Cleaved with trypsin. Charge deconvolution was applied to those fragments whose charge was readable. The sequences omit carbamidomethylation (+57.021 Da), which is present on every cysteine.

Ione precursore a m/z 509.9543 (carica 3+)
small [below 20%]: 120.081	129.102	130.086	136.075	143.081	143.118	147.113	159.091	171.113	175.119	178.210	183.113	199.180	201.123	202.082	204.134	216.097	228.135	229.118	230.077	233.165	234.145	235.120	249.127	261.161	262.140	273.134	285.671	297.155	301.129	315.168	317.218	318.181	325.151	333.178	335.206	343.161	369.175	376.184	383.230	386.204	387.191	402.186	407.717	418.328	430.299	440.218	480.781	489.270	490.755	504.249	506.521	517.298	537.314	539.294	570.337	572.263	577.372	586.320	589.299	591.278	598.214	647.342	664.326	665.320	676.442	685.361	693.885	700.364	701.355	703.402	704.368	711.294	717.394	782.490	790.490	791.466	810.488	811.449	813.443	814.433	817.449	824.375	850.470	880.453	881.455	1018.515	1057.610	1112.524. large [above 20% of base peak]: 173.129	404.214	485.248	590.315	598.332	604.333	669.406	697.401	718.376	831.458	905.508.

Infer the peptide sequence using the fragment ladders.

The precursor is at m/z 509.9543, its charge is 3+, and its neutral mass is 1526.841 Da.

With water plus a proton (19.018) as the starting point, the y ladder from the C-terminus reads:
y1 147.113: +128.095 = K
y2 262.140: +115.027 = D
y3 333.178: +71.038 = A
y4 404.214: +71.036 = A
y5 517.298: +113.084 = L/I
y6 604.333: +87.035 = S
y7 718.376: +114.043 = N
y8 831.458: +113.082 = L/I
Taking the last y ion from MH+ leaves 696.39 = an unassigned stretch

b series, N-terminal end first, starting from the mass of a proton (1.007):
b 485.248: +484.241 = an unassigned stretch
b 598.332: +113.084 = L/I
b 697.401: +99.069 = V
b 810.488: +113.087 = L/I

Putting the steps together: <484.241>LVLNSLAADK. This is not a full sequence. Mass does not tell L from I, so L stands for either.

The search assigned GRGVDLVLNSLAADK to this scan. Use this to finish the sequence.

484.241 = GRGVD (calculated 484.239)
Total: 1526.842 Da calculated, 1526.841 Da from the precursor.

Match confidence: 0.99
Annotation:
- 129.102: y1-H2O+
- 130.086: y1-NH3+
- 143.081: internal AA
- 147.113: y1+
- 173.129: internal SL-CO
- 183.113: internal SL-H2O
- 201.123: internal SL
- 202.082: internal NS
- 228.135: internal LN
- 229.118: internal DL
- 262.140: y2+
- 315.168: y3-H2O+
- 333.178: y3+
- 386.204: y4-H2O+
- 387.191: y4-NH3+
- 404.214: y4+
- 407.717: y8-NH3++
- 485.248: b5+
- 517.298: y5+
- 570.337: a6+
- 586.320: y6-H2O+
- 598.332: b6+
- 604.333: y6+
- 669.406: a7+
- 697.401: b7+
- 700.364: y7-H2O+
- 701.355: y7-NH3+
- 718.376: y7+
- 782.490: a8+
- 810.488: b8+
- 813.443: y8-H2O+
- 814.433: y8-NH3+
- 831.458: y8+